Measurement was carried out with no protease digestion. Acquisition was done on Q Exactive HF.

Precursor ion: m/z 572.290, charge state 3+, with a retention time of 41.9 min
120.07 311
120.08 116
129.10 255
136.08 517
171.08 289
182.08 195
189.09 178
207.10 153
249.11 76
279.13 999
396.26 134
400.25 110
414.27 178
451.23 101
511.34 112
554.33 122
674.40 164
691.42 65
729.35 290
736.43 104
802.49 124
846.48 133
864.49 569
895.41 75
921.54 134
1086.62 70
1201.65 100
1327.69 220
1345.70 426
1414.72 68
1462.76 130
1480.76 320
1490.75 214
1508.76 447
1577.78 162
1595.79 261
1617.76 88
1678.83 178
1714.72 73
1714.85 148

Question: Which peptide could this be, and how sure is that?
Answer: RQLLYKHFDGSYST
Assignment confidence: confident

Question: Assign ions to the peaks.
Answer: 120.07 = y_1, 120.08 = immonium F, 136.08 = immonium Y, 189.09 = y_2-H2O, 207.10 = y_2, 511.34 = b_4, 674.40 = b_5, 802.49 = b_6, 921.54 = b_7-H2O, 1086.62 = b_8, 1201.65 = b_9, 1327.69 = b_11-H2O, 1345.70 = b_11, 1480.76 = a_12, 1490.75 = b_12-H2O, 1508.76 = b_12, 1577.78 = b_13-H2O, 1595.79 = b_13, 1714.85 = precursor

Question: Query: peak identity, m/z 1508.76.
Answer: The annotation at m/z 1508.76 is b_12, which stands for the first 12 residues (RQLLYKHFDGSY), charge 1+.

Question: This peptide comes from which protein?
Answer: Alpha-2-macroglobulin (A2M, Q7SIH1, Bos taurus), residues 1051 to 1064.